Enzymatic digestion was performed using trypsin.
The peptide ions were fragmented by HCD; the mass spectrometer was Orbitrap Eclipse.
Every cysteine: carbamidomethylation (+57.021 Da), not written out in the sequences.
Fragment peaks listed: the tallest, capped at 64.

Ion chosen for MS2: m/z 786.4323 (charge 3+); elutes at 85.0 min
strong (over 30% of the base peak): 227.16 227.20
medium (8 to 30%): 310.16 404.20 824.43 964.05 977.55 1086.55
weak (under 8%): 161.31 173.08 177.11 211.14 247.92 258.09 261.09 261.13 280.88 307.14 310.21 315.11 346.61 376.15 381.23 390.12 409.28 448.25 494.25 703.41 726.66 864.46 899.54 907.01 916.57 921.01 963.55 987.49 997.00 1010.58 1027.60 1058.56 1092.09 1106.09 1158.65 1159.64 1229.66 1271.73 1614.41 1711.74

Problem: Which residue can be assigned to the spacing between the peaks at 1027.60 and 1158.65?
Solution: The separation is 131.05, consistent with methionine (M) at residue mass 131.04.

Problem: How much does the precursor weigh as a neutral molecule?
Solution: 2356.275 Da, i.e. (m/z − 1.00728) × 3.

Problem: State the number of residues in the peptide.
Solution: 19 residues in total.

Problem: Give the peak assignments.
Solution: 307.14 y2 | 404.20 y3 | 1027.60 y8 | 1158.65 y9 | 1271.73 y10 | 824.43 b7 | 987.49 b8 | 494.25 b8++ | 1086.55 b9 | 864.46 b14++ | 921.01 b15++ | 977.55 b16++ | 1106.09 b18++ | 1010.58 y8-NH3 | 1058.56 a9

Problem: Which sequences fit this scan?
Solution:
  [Gln->pyro-Glu]-QETRVLNYVLMQLRLLPCK | 99%

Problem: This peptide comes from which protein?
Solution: Ran GTPase-activating protein (RanGAP, Q9VIW3), residues 535 to 553.

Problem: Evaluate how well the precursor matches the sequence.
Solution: Calculated m/z 786.4326 implies an error of -0.4 ppm.

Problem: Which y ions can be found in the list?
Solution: y2, y3, y8, y9 and y10.